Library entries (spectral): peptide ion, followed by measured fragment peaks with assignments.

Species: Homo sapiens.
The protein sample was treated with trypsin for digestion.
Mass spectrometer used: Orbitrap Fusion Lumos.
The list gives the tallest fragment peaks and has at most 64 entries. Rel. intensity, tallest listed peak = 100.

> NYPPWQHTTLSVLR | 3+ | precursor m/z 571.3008
146.060  9% / 147.113  3% / 159.091  5% (imm. W) / 175.119  10% (y1) / 183.150  4% /
186.123  6% / 188.070  4% / 191.082  3% / 203.102  3% (int TT) / 221.128  5% /
227.103  3% / 228.134  4% / 233.092  14% / 250.119  69% (a2) / 256.144  3% (int PW-CO) /
278.114  7% (b2) / 284.139  7% (int PW) / 313.118  4% / 374.185  3% / 375.168  4% (b3) /
381.195  3% (int PPW) / 410.167  3% / 412.196  4% (int PWQ) / 428.180  3% / 440.578  3% /
463.774  3% (y8²⁺) / 466.927  4% / 467.261  6% / 472.930  11% / 474.303  10% (y4) /
478.933  14% (y12³⁺) / 497.248  3% / 509.252  4% (int PPWQ) / 513.795  5% / 514.297  21% /
537.278  4% / 543.204  4% / 587.387  10% (y5) / 612.335  5% (y10-NH3²⁺) / 620.842  5% (y10²⁺) /
646.306  3% (int PPWQH) / 660.364  10% (y11-H2O²⁺) / 669.370  32% (y11²⁺) / 687.411  3% / 688.436  12% (y6) /
708.891  3% (y12-H2O²⁺) / 709.390  5% (y12-NH3²⁺) / 717.897  100% (y12²⁺) / 736.404  6% / 789.483  15% (y7) /
800.483  4% / 801.485  6% / 804.414  3% / 816.454  5% / 894.434  7% /
896.441  3% / 926.543  19% (y8) / 929.540  12% / 930.521  12% / 940.486  12% /
1037.554  3% / 1054.600  14% (y9) / 1240.686  6% (y10) / 1337.728  3% (y11)
P(correct): 99%